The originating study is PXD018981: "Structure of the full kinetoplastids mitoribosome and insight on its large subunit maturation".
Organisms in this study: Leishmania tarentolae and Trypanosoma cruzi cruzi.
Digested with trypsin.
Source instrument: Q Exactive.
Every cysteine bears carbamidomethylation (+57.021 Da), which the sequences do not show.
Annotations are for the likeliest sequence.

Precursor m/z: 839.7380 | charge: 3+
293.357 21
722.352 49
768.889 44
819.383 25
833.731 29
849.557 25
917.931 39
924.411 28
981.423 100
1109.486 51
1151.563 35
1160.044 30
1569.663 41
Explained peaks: y9+ 981.423; y10+ 1109.486; y6+ 722.352; b15++ 768.889; y15+ 1569.663; y17++ 917.931; y22++ 1160.044; precursor-H2O+++ 833.731; y8+ 924.411
Call: PTGLTNVHKGSSTQQGSDAAEFER
Confidence in the match: good
Mods: none | Elemental formula: C104H165N33O40 | Bonds covered: 7 of 23 | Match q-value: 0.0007 | Residues whose order the peaks leave open: P1-T2, G3-V7, H8-K9, G10-Q14, S17-D18, A19-R24